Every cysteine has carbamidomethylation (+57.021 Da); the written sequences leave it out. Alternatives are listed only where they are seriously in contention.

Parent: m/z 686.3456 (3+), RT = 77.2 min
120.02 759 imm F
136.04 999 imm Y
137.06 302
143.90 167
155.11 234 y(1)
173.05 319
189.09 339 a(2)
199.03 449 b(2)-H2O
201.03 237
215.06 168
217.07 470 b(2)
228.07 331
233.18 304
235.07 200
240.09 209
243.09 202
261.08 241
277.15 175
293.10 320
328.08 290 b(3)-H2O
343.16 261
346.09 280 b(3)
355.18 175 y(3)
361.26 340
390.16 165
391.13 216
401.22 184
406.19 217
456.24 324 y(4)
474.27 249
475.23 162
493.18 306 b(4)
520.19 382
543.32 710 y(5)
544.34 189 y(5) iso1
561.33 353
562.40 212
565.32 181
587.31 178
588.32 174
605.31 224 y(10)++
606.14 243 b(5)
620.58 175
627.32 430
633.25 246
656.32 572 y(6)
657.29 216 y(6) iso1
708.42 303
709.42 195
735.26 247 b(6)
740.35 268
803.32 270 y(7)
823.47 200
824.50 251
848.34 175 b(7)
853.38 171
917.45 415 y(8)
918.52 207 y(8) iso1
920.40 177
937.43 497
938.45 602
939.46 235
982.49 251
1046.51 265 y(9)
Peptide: DTEFIELYENFLSTTVK(+8)
Certainty: 99%
Next best: none close
Chemical formula: C88[13C]6H141N17[15N]2O32 | Calculated mass: 2056.0132 Da | Explained intensity: 44% | Protein: ATP-dependent 6-phosphofructokinase subunit alpha (PFK1, P16861) | Taxon: Saccharomyces cerevisiae | Observed mass: 2056.015 Da

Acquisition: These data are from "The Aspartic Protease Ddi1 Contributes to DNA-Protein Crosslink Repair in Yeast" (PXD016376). The material is from Saccharomyces cerevisiae. Conditions of this sample: material: chromatin fraction. For digestion, trypsin was used. For these measurements the instrument was Orbitrap Fusion and fragmentation was done by HCD. MS2 resolution: low (0.5 m/z tolerance).